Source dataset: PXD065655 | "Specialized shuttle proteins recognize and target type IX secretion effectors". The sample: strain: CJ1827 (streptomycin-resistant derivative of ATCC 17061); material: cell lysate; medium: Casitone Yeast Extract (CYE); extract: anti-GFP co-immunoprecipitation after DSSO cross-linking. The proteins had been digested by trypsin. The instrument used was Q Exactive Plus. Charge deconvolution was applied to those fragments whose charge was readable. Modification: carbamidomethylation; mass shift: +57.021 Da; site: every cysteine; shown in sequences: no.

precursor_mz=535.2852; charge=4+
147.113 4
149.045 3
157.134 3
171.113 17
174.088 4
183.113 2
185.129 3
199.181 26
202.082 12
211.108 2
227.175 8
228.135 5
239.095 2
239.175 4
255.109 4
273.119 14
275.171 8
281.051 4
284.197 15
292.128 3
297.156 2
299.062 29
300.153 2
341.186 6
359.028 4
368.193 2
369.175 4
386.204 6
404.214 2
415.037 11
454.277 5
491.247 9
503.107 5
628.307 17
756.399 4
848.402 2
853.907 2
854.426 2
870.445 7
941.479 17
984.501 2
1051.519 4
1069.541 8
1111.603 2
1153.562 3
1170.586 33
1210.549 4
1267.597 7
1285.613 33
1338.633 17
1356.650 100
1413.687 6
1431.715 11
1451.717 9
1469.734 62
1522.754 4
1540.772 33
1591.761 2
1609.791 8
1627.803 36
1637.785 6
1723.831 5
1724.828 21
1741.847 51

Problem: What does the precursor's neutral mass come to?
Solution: A neutral mass of 2137.112 Da follows from (m/z − 1.00728) × 4.

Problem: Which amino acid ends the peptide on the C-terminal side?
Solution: K = lysine.

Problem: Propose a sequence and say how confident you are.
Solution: GLLINSAIADTQANKHSEGAK, very strong, 99%

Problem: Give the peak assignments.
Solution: 147.113 [y1] | 157.134 [internal AI-CO] | 171.113 [b2] | 174.088 [internal NS-CO] | 185.129 [internal AI] | 199.181 [internal LL-CO] | 202.082 [internal NS] | 227.175 [internal LL] | 228.135 [internal IN] | 255.109 [internal NSA-H2O] | 273.119 [internal NSA] | 275.171 [y3] | 284.197 [b3] | 300.153 [internal IAD] | 386.204 [y4-H2O] | 404.214 [y4] | 491.247 [y5] | 628.307 [y6] | 756.399 [y7] | 870.445 [y8] | 941.479 [y9] | 1051.519 [y10-H2O] | 1069.541 [y10] | 1153.562 [y11-NH3] | 1170.586 [y11] | 1267.597 [y12-H2O] | 1285.613 [y12] | 1338.633 [y13-H2O] | 1356.650 [y13] | 1451.717 [y14-H2O] | 1469.734 [y14] | 1522.754 [y15-H2O] | 1540.772 [y15] | 1609.791 [y16-H2O] | 1627.803 [y16] | 1723.831 [y17-H2O] | 1724.828 [y17-NH3] | 1741.847 [y17]

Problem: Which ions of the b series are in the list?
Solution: b2 and b3.

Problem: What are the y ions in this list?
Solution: y1, y3, y4, y5, y6, y7, y8, y9, y10, y11, y12, y13, y14, y15, y16 and y17.

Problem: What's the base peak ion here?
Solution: m/z 1356.650 corresponds to y13, i.e. the last 13 residues (ADTQANKHSEGAK), charge 1+.

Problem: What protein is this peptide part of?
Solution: Tetratricopeptide repeat-containing protein (SAMN05444388_105333, A0A1M5PDG3), residues 119 to 139.